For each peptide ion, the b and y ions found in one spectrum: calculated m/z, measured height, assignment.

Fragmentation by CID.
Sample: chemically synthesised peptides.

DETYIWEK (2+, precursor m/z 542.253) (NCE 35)
[245.077:420] [b2] [276.155:40] [y2] [346.124:170] [b3] [420.219:30] [y6++] [462.235:250] [y3]
[509.188:70] [b4] [575.319:250] [y4] [622.272:130] [b5] [738.382:400] [y5] [808.351:50] [b6]
[839.430:1000] [y6] [937.394:80] [b7]

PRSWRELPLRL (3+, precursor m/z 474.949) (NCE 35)
[342.190:667] [b5++] [406.712:333] [b6++] [463.254:667] [b7++] [498.340:1000] [y4] [568.322:500] [b9++]
[585.343:834] [y9++] [611.424:333] [y5] [646.373:500] [b10++] [740.466:333] [y6]

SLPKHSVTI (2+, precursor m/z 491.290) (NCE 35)
[201.123:70] [b2] [233.150:120] [y2] [325.685:120] [b6++] [375.219:20] [b7++] [391.232:1000] [y7++]
[426.271:240] [b4] [447.774:30] [y8++] [556.309:40] [y5] [650.362:100] [b6] [749.430:150] [b7]
[781.457:290] [y7] [850.478:20] [b8]

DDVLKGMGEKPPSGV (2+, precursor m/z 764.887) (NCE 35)
[231.061:20] [b2] [262.140:10] [y3] [330.130:310] [b3] [357.195:70] [y7++] [359.193:90] [y4]
[380.189:10] [b7++] [385.706:40] [y8++] [408.700:20] [b8++] [443.214:190] [b4] [451.226:20] [y9++]
[456.245:850] [y5] [473.221:10] [b9++] [537.268:50] [b10++] [543.784:260] [y11++] [571.309:70] [b5]
[584.340:270] [y6] [585.795:110] [b11++] [600.326:200] [y12++] [628.330:130] [b6] [634.321:270] [b12++]
[649.860:490] [y13++] [677.837:110] [b13++] [706.348:400] [b14++] [707.374:710] [y14++] [713.383:150] [y7]
[759.371:10] [b7] [770.404:110] [y8] [816.392:60] [b8] [901.445:180] [y9] [945.435:420] [b9]
[958.466:1000] [y10] [1073.530:440] [b10] [1086.561:230] [y11] [1170.582:70] [b11] [1199.645:40] [y12]
[1267.635:10] [b12] [1298.714:20] [y13]